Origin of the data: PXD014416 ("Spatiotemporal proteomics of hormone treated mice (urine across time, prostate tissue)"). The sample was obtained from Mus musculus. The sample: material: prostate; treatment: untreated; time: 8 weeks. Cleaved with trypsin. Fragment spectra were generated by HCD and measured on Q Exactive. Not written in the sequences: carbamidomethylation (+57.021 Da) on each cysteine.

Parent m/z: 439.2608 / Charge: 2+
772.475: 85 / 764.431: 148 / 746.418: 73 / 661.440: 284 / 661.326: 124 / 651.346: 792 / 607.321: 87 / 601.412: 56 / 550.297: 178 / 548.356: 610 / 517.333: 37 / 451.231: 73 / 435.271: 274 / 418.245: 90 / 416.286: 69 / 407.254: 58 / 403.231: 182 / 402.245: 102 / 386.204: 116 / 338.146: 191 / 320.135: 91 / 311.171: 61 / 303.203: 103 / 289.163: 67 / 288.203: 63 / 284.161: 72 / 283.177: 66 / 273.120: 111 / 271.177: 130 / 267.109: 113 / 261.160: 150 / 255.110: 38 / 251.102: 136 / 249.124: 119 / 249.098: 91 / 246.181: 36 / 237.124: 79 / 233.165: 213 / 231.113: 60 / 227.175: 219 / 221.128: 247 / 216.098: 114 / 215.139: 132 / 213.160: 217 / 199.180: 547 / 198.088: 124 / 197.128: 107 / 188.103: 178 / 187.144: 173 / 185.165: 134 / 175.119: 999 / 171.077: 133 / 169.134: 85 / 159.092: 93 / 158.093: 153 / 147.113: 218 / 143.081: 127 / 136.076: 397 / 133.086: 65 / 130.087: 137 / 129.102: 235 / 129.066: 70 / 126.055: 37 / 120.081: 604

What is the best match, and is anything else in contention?
LLTFLDR
How sure: very strong
Alternatives: none

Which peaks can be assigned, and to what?
y1 = 175.119, y5 = 651.346, imm F = 120.081, a2 = 199.180, b2 = 227.175, y3 = 403.231, y4 = 550.297, y1-NH3 = 158.093, y6 = 764.431, y3-NH3 = 386.204, y2-NH3 = 273.120, y6-H2O = 746.418

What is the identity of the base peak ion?
Peak m/z 175.119 -> y1: the last residue (R), charge 1+.